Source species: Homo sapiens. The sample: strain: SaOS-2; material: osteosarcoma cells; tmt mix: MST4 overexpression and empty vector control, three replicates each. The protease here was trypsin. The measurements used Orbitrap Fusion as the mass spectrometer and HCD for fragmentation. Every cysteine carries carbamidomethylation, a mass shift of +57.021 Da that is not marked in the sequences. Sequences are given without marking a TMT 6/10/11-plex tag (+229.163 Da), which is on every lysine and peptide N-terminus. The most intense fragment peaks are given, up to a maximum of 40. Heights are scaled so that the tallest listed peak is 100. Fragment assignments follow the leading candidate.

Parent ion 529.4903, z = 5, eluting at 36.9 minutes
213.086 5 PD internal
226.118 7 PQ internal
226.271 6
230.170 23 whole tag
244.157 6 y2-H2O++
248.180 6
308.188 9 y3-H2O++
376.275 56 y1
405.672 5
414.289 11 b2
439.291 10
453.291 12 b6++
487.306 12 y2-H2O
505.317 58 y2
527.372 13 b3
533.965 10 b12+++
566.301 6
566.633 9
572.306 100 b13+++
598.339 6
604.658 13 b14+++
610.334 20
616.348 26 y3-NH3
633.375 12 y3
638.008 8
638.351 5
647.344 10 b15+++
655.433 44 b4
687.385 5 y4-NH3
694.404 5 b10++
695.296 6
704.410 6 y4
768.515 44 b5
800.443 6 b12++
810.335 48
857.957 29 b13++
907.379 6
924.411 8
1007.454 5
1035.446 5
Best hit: LALQLHPDRNPDDPQAQEK
How sure: 99%
Elemental formula: C109[13C]8H189N31[15N]2O36 | Precursor mass error: -1.2 ppm | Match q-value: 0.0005 | Protein match: DnaJ homolog subfamily B member 11 (DNAJB11, Q9UBS4) | Order taken from the database: L1-A2, P7-N10, P11-D12